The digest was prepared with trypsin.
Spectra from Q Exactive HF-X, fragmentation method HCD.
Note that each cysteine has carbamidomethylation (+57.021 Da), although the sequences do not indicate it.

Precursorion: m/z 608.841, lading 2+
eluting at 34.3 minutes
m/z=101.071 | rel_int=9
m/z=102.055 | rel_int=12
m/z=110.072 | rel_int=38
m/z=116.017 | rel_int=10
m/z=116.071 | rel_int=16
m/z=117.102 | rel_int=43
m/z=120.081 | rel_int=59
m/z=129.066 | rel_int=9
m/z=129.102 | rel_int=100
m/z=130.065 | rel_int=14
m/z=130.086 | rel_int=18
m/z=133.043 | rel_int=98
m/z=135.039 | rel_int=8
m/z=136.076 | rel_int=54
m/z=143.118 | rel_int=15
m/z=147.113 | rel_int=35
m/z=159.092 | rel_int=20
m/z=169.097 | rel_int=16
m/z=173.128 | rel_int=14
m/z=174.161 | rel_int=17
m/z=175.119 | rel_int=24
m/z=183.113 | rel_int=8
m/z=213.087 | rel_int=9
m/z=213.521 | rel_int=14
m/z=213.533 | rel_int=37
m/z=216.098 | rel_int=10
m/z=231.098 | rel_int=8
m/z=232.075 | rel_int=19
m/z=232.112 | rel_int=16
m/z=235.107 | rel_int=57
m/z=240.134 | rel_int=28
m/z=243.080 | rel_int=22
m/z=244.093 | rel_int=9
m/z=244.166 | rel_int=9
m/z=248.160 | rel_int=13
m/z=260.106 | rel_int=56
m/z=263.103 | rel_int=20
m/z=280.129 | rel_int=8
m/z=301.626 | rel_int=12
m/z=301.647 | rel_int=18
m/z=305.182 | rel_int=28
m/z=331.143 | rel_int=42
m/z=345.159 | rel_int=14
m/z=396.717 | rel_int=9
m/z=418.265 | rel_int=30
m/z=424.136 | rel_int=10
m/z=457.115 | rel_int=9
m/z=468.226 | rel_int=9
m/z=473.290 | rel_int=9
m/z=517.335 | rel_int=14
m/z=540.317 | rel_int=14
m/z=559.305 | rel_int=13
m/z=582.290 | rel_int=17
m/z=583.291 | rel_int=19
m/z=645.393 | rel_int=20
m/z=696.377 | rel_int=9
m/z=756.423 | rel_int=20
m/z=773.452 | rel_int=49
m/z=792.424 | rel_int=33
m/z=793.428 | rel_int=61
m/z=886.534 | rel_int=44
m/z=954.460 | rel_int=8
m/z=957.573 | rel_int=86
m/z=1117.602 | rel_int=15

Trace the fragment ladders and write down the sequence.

Charge 2+ and m/z 608.841 put the neutral mass of the precursor at 1215.667 Da.

From the C-terminus, the y series, with water plus one proton (19.018) as its origin:
y1 147.113: +128.095 = K
y2 248.160: +101.047 = T
y3 305.182: +57.022 = G
y4 418.265: +113.083 = L/I
y5 517.335: +99.070 = V
y6 645.393: +128.058 = Q
y7 773.452: +128.059 = Q
y8 886.534: +113.082 = L/I
y9 957.573: +71.039 = A
y10 1117.602: +160.029 = C(+57.02)
The last y ion falls 99.07 short of MH+, which corresponds to V

The b-ion series, read from the N-terminus, with a start of 1.007 (one proton):
b2 260.106: +259.099 = a mass that would fit C(+57.02) + V, or M + Q
b3 331.143: +71.037 = A

Peptide matched to the spectrum: VCALQQVLGTK, computed mass 1215.665 Da. The steps do not tell L from I, so the letters chosen there are not shown by the ladders.

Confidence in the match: 99%
Annotated peaks:
| m/z | ion |
|---|---|
| 101.071 | Q immonium |
| 129.102 | y1-H2O |
| 130.086 | y1-NH3 |
| 133.043 | C(cam) immonium |
| 147.113 | y1 |
| 232.112 | a2 |
| 248.160 | y2 |
| 260.106 | b2 |
| 305.182 | y3 |
| 331.143 | b3 |
| 345.159 | int CAL |
| 418.265 | y4 |
| 517.335 | y5 |
| 559.305 | y10 2+ |
| 645.393 | y6 |
| 756.423 | y7-NH3 |
| 773.452 | y7 |
| 886.534 | y8 |
| 957.573 | y9 |
| 1117.602 | y10 |